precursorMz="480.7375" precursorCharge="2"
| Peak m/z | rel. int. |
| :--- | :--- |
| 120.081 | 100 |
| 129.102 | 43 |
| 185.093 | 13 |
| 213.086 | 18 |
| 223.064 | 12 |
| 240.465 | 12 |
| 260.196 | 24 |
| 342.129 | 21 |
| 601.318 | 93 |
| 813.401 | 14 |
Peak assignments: 260.196 [y2], 601.318 [y5], 813.401 [y7], 129.102 [y1-H2O], 185.093 [internal PD-CO], 213.086 [internal PD], 342.129 [internal DPE], 120.081 [imm(F)]
Peptide: FPDPEDLK
Confidence: 85%
Next best: none
Modified residues: none
Calculated monoisotopic mass: 959.4600 Da
Precursor error: +0.5 ppm
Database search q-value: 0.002
Measured neutral mass: 959.460 Da
Residues the ladder does not order: P2-D3, P4-D6, L7-K8

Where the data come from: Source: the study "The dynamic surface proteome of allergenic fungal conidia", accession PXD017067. Peptides were generated by digestion with trypsin. Measured on Q Exactive.